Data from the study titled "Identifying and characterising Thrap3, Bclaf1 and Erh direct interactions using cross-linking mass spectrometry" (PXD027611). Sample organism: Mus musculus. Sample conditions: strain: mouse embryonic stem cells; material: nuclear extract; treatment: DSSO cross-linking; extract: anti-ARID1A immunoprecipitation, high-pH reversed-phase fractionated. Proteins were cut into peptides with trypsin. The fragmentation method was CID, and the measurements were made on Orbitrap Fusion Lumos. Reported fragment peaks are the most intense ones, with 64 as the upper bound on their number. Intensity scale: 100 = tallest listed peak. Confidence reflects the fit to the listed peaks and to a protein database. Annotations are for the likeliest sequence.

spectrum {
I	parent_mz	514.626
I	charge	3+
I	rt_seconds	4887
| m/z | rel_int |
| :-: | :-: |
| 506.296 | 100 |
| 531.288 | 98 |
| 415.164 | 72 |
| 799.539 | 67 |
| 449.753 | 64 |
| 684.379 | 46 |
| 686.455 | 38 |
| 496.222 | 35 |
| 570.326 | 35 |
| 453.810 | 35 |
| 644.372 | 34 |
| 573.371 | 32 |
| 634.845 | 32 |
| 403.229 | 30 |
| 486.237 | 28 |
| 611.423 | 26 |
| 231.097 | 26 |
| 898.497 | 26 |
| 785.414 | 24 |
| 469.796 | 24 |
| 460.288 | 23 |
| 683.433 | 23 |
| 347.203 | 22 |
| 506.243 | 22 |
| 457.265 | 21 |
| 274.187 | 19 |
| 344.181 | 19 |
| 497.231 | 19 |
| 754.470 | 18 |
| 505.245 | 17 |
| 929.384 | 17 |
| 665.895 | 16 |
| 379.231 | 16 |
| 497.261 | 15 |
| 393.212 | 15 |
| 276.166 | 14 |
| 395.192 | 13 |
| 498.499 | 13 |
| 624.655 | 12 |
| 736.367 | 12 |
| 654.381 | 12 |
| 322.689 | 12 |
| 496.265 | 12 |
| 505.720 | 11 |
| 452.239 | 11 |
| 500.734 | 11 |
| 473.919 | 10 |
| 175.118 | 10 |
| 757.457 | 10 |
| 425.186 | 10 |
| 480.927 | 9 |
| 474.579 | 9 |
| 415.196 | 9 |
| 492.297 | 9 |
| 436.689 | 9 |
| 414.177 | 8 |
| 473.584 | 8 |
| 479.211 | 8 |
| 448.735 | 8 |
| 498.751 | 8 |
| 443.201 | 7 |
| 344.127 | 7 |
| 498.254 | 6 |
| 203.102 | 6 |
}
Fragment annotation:
175.118  y1
274.187  y2
322.689  y5^2+
379.231  y6^2+
393.212  b7^2+
403.229  y3
449.753  b8^2+
506.296  b9^2+
531.288  y4
570.326  b10^2+
634.845  b11^2+
644.372  y5
684.379  b12^2+
757.457  y6
785.414  b7
898.497  b8
Top candidate: IRGSELELLQEVR - very strong
Modifications: none
Chemical formula: C66H116N20O22
Cleavages seen: 6 of 12
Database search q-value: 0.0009
Protein match: E3 ubiquitin-protein ligase TRIM21 (Trim21, Q62191)
Organism: Mus musculus